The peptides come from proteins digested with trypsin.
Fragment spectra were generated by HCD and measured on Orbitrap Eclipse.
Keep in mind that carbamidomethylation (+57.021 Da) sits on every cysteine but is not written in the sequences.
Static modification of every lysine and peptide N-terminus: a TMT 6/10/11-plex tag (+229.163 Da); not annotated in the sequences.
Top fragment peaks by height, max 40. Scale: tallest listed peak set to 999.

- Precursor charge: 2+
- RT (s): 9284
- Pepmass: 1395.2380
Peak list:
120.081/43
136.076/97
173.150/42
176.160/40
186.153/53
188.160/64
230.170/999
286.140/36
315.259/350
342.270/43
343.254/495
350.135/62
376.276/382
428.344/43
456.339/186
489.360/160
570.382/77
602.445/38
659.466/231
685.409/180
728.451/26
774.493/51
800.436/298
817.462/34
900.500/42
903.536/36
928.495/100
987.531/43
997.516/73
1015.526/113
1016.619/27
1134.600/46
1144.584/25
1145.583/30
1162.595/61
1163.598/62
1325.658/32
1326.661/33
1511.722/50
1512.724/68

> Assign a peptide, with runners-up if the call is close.
1) IINDDQSFYADVYLEDGLIK	very strong, 99%

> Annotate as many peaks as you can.
376.276 y1
489.360 y2
602.445 y3
659.466 y4
774.493 y5
903.536 y6
1016.619 y7
343.254 b1
456.339 b2
570.382 b3
685.409 b4
800.436 b5
928.495 b6
1015.526 b7
1162.595 b8
1325.658 b9
1511.722 b11
997.516 b7-H2O
1144.584 b8-H2O
315.259 a1
428.344 a2
900.500 a6
987.531 a7
1134.600 a8
286.140 ADV internal
350.135 YAD internal
120.081 imm(F)
136.076 imm(Y)
230.170 whole tag
1145.583 b8-H2O isotope
1163.598 b8 isotope
1326.661 b9 isotope
1512.724 b11 isotope

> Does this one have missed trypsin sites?
The peptide contains none.

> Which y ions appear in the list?
y1, y2, y3, y4, y5, y6 and y7.

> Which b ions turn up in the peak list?
b1, b2, b3, b4, b5, b6, b7, b8, b9 and b11.